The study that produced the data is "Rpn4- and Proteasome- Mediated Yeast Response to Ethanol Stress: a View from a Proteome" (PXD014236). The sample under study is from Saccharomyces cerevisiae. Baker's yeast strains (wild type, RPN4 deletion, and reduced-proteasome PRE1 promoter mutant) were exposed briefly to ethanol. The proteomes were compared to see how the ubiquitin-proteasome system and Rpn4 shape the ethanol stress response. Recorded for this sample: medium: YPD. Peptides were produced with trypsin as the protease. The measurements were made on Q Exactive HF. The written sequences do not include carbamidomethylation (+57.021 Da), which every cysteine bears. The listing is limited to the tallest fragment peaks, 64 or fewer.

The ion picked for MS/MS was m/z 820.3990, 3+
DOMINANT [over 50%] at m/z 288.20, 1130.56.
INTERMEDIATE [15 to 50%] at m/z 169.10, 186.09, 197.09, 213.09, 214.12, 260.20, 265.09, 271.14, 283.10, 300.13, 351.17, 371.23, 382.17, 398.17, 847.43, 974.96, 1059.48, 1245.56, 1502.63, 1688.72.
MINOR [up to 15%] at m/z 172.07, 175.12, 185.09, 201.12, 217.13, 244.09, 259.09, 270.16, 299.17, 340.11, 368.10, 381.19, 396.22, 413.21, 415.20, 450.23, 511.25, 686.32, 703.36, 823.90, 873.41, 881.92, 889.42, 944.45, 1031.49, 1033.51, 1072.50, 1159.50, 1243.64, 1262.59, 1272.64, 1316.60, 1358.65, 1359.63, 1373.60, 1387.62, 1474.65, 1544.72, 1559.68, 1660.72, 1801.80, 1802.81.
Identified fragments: y2 +IK = 260.20 | y6 = 703.36 | y8 +GE = 889.42 | y11 +PFE = 1262.59 | y14^2 +LDR = 823.90 | b2 +VN = 214.12 | b3 +G = 271.14 | y3-H2O = 371.23 | y11-NH3 = 1245.56 | b2-NH3 = 197.09 | b4-H2O = 381.19 | b4-NH3 = 382.17 | int(GQL) = 299.17 | int(NGQ) = 300.13 | int(NGQL) = 413.21 | int(LWD) = 415.20
Matches: {"VNGQLWDLDRPFEGEANEEIK": "probable"}
Elemental formula: C108H163N29O37
Monoisotopic mass: 2458.1765 Da
Mass error: -0.5 ppm
Matched intensity: 29%
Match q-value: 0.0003
Protein match: Threonine--tRNA ligase, cytoplasmic (THS1, P04801)
Taxon: Saccharomyces cerevisiae
Measured neutral mass: 2458.175 Da